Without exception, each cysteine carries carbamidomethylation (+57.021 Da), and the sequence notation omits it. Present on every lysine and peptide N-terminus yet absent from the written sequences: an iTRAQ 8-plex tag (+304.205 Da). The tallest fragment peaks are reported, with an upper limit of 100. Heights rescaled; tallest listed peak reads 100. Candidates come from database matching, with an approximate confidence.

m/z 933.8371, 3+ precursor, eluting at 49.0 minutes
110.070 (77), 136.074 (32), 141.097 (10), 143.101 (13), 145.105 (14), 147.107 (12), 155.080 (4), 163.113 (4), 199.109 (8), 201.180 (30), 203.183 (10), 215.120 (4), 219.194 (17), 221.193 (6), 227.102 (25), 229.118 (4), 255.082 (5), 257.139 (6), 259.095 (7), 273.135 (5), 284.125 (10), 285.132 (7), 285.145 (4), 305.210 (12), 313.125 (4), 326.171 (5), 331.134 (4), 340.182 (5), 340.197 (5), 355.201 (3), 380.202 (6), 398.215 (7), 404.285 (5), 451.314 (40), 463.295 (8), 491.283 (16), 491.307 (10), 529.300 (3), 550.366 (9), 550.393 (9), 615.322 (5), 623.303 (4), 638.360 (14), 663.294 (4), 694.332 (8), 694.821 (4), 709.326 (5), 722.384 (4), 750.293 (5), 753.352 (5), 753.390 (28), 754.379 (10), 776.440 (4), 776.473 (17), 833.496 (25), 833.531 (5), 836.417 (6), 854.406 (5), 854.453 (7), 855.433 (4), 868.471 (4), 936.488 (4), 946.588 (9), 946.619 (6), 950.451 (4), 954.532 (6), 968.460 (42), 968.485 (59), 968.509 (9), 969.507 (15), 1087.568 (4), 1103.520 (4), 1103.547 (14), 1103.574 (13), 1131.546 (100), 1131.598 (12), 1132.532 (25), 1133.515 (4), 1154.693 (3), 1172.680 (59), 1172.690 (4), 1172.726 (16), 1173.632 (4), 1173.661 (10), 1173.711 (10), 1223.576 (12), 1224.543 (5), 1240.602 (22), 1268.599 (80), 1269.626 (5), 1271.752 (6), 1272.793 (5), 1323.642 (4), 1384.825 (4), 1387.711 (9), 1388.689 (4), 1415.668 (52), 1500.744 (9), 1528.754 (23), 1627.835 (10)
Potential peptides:
1. WFDTNYHFIVPELGPEVK - almost certain
Chemical formula: C120[13C]14H195N29[15N]2O34
Calculated mass: 2798.4893 Da
Backbone bonds with an ion: 14 of 17
Neutral mass: 2798.489 Da
Peak assignments: immonium H 110.070 | immonium Y 136.074 | int(GP) 155.080 | int(PE-28) 199.109 | int(PE) 227.102 | int(EV) 229.118 | int(HF-28) 257.139 | int(GPE) 284.125 | int(HF) 285.132 | whole tag 305.210 | int(VPE) 326.171 | int(HFI) 398.215 | y1 451.314 | a1 463.295 | b1 491.283 | y2 550.393 | int(PELGPE) 623.303 | b2 638.360 | b3 753.390 | y4 776.473 | y5 833.496 | b4-18 836.417 | y6 946.588 | b5-18 950.451 | b5 968.485 | a6 1103.547 | b6 1131.546 | y8-18 1154.693 | y8 1172.680 | a7 1240.602 | b7 1268.599 | y9 1271.752 | y10 1384.825 | b8 1415.668 | b9 1528.754 | b10 1627.835

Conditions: The sample derives from Arachis hypogaea. Proteomic identification and quantitation of peanut shells under different treatment conditions. Samples were iTRAQ-labelled, pooled into two multiplexed sets, and each set was separated into high-pH reversed-phase fractions analysed by LC-MS/MS. Experimental condition: run type: fraction series; material: shell; extract: high-pH reversed-phase peptide fraction; itraq channels: mixed treatment conditions. Digest: trypsin. MS instrument: TripleTOF 5600.